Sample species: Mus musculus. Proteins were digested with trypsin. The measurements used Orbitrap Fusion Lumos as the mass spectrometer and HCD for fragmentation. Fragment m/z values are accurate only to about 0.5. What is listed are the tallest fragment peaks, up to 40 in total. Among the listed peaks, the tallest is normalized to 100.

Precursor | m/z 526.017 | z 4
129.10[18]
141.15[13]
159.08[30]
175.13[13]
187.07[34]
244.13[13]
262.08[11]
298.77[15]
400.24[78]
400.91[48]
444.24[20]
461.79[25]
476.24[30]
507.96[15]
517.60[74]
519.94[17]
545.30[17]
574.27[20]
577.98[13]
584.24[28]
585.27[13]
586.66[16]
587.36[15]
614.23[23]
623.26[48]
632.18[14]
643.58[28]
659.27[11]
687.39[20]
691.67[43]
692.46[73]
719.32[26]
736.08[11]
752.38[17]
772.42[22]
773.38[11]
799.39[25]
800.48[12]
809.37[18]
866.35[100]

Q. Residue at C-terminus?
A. Arginine (R).

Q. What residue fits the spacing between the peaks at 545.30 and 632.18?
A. Gap: 86.88 | Match: serine (S) | Residue mass: 87.03

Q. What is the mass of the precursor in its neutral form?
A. 2100.039 Da, found by subtracting 1.00728 from the m/z and multiplying the difference by 4.

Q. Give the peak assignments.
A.
129.10 → a1
175.13 → y1
187.07 → b3^2
244.13 → b2
400.24 → y7^2
444.24 → b4
461.79 → y12^3
545.30 → b5
574.27 → y5
577.98 → y10-18^2
586.66 → y10^2
632.18 → b6
719.32 → b7
799.39 → y7 or b8-17

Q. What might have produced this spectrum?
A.
1. RSEATSSPLEEDPKQSLAR (almost certain)

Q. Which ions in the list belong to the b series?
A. b2, b3, b4, b5, b6 and b7.